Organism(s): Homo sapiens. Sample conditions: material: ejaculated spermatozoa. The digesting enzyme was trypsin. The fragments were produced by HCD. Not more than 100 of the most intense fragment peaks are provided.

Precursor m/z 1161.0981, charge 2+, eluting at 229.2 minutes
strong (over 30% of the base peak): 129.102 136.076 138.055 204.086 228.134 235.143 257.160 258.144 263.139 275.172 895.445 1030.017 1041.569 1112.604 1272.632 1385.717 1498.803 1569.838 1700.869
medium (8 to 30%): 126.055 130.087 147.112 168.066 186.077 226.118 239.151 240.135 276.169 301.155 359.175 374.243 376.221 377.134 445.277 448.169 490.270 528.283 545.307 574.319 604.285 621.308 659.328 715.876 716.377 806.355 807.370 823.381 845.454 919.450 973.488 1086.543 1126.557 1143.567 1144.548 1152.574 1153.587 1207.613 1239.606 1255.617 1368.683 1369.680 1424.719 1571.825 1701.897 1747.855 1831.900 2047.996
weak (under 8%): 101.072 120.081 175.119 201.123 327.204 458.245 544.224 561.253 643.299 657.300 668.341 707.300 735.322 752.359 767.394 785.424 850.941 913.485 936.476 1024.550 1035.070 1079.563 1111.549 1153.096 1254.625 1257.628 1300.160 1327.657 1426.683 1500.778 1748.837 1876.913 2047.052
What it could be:
1) YVLNMMALLC[Carbamidomethyl]APVRDEAVQK (almost certain, 99%)
Elemental formula: C101H169N27O29S3 | Monoisotopic mass: 2320.1742 Da | Error: +3.2 ppm | Share of listed intensity explained: 69% | Source protein: T-complex protein 11 homolog (TCP11, Q8WWU5) | Protein positions: 162-181 | Measured neutral mass: 2320.182 Da
Peak labels: 101.07 is immonium Q, 129.10 is y1-H2O+, 130.09 is y1-NH3+, 136.08 is immonium Y, 147.11 is y1+, 228.13 is int. LN, 235.14 is a2+, 257.16 is y2-H2O+, 258.14 is y2-NH3+, 263.14 is b2+, 275.17 is y2+, 327.20 is int. VLN, 359.18 is int. LNM, 374.24 is y3+, 376.22 is b3+, 377.13 is int. NMM, 445.28 is y4+, 448.17 is int. NMMA, 458.25 is int. VLNM, 490.27 is b4+, 574.32 is y5+, 604.29 is b5-NH3+, 621.31 is b5+, 735.32 is b6-NH3+, 752.36 is b6+, 785.42 is y14++, 806.36 is b7-NH3+, 823.38 is b7+, 845.45 is y7+, 850.94 is y15++, 919.45 is b8-NH3+, 936.48 is b8+, 973.49 is y17++, 1024.55 is y9-NH3+, 1030.02 is y18++, 1041.57 is y9+, 1079.56 is y19++, 1112.60 is y10+, 1152.57 is precursor-NH3++, 1254.63 is y11-H2O+, 1255.62 is y11-NH3+, 1272.63 is y11+, 1368.68 is y12-NH3+, 1369.68 is y12-NH3+ M+1, 1385.72 is y12+, 1498.80 is y13+, 1569.84 is y14+, 1700.87 is y15+, 1747.86 is b15+, 1831.90 is y16+, 1876.91 is b16+